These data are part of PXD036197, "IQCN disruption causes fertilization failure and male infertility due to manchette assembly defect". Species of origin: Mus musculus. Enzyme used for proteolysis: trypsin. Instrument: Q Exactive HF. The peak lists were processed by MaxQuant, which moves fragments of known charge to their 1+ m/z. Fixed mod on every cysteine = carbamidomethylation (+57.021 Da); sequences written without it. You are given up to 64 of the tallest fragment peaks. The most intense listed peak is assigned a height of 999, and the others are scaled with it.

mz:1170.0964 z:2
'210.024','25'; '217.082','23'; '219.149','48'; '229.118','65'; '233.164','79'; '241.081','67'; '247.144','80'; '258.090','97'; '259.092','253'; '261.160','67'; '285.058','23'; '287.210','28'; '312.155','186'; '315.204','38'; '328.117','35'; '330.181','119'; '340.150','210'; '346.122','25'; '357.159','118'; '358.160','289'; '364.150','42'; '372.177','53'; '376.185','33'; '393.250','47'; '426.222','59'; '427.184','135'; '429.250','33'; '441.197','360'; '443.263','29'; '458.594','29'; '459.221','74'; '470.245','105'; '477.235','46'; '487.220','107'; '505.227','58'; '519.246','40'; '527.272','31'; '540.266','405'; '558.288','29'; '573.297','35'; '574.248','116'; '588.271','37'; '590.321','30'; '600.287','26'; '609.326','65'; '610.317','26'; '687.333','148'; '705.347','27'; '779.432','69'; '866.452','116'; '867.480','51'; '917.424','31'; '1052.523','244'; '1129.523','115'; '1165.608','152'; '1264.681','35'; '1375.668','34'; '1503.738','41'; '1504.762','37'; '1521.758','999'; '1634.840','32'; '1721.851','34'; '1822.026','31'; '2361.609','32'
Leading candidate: EEVFLSIPCVLGQ[Deamidated]SGITDFVK
Confidence: probable, 95%
Modified residues: deamidation on Q13; Molecular formula: C106H167N23O34S; Backbone bonds with an ion: 13 of 20; Taxon: Mus musculus; Precursor neutral mass: 2338.178 Da
What each peak is:
m/z 393.250: y3
m/z 609.326: y5
m/z 779.432: y7
m/z 866.452: y8
m/z 1052.523: y10
m/z 1165.608: y11
m/z 1264.681: y12
m/z 1521.758: y14
m/z 1634.840: y15
m/z 1721.851: y16
m/z 259.092: b2
m/z 358.160: b3
m/z 505.227: b4
m/z 705.347: b6
m/z 1503.738: y14-H2O
m/z 241.081: b2-H2O
m/z 340.150: b3-H2O
m/z 487.220: b4-H2O
m/z 687.333: b6-H2O
m/z 477.235: a4
m/z 217.082: internal Q[Deamidated]S
m/z 219.149: internal VF-CO
m/z 229.118: internal EV
m/z 233.164: internal FL-CO
m/z 247.144: internal VF
m/z 258.090: internal PC
m/z 261.160: internal FL
m/z 357.159: internal PCV
m/z 364.150: internal TDF
m/z 376.185: internal EVF
m/z 470.245: internal IPCV